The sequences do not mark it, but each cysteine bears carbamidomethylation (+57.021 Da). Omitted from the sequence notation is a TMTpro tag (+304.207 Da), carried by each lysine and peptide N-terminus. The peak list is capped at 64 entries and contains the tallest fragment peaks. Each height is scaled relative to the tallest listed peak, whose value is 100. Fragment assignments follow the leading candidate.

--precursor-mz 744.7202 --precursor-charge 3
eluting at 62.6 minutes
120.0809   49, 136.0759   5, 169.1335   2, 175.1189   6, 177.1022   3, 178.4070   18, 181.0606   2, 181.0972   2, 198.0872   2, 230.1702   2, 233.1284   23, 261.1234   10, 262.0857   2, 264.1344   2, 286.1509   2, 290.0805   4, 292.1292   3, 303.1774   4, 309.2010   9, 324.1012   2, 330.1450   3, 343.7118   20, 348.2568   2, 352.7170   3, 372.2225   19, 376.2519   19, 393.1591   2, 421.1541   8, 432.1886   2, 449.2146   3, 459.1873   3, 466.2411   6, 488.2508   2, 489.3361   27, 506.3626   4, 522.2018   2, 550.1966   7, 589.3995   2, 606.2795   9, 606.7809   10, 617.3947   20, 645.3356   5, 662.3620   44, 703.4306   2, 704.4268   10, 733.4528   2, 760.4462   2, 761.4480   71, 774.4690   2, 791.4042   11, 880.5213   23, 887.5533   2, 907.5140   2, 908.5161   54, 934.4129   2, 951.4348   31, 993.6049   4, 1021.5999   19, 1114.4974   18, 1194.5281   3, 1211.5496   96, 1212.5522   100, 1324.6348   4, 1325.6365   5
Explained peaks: 175.1189 (y1 +R), 303.1774 (y2 +Q), 466.2411 (y3 +Y), 662.3620 (y5 +PV), 791.4042 (y6 +E), 951.4348 (y7 +C), 1114.4974 (y8 +Y), 1211.5496 (y9 +P), 606.2795 (y9^2), 1324.6348 (y10 +L), 376.2519 (b1 +A), 489.3361 (b2 +L), 617.3947 (b3 +Q), 704.4268 (b4 +S), 761.4480 (b5 +G), 908.5161 (b6 +F), 1021.5999 (b7 +L), 286.1509 (y2-17), 449.2146 (y3-17), 645.3356 (y5-17), 934.4129 (y7-17), 1194.5281 (y9-17), 348.2568 (a1), 589.3995 (a3), 733.4528 (a5), 880.5213 (a6), 993.6049 (a7), 233.1284 (int(PY-28)), 261.1234 (int(PY)), 262.0857 (int(CE-28)), 264.1344 (int(YQ-28)), 290.0805 (int(CE)), 292.1292 (int(YQ)), 324.1012 (int(YC)), 421.1541 (int(PYC)), 488.2508 (int(PVYQ)), 550.1966 (int(PYCE)), 120.0809 (imm F), 136.0759 (imm Y), 606.7809 (y9^2 iso1), 1212.5522 (y9 iso1), 1325.6365 (y10 iso1)
Best candidate: ALQSGFLPYCEPVYQR (prob. 99%)
Molecular formula: C96[13C]7H155N23[15N]2O28S
Theoretical neutral mass: 2231.1370 Da
Error: +0.8 ppm
Cleavages seen: 14 of 15
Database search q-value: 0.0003
Observed mass: 2231.139 Da

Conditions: Source species: Homo sapiens. Sample conditions: strain: HCT116; material: cell lysate; extract: soluble fraction after 48-58 °C heat gradient; multiplexed treatments: water control, O-acetyl-ADP-ribose, ADP-ribose, nicotinamide, NAD, AMP (1 mM each). Proteins were proteolysed with trypsin. Fragmentation by HCD; spectra measured on Orbitrap Fusion Lumos.